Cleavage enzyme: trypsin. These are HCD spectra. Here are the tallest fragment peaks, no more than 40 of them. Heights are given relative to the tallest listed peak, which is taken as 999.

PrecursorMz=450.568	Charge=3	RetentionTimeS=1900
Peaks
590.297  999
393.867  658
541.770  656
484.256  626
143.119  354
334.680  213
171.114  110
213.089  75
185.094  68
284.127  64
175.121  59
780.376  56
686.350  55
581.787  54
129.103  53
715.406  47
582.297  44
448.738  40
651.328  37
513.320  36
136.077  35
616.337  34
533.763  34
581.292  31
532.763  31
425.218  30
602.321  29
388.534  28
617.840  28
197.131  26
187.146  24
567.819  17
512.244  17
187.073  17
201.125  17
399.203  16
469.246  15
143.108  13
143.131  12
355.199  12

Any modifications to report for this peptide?
None to report.

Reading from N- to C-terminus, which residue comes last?
R = arginine.

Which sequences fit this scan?
AVPDAVESRYSR
Certainty: confident

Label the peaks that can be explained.
imm(Y) 136.077
a_2 143.119
b_2 171.114
y_1 175.121
int. PD-CO 185.094
int. DA 187.073
int. VP 197.131
int. PD 213.089
int. PDA 284.127
y_5^2 334.680
y_10^3 393.867
y_6^2 399.203
y_3 425.218
y_7^2 448.738
y_8^2 484.256
y_9-H2O^2 532.763
y_9^2 541.770
y_10-H2O^2 581.292
y_10-NH3^2 581.787
y_10^2 590.297
y_5-NH3 651.328
y_6-NH3 780.376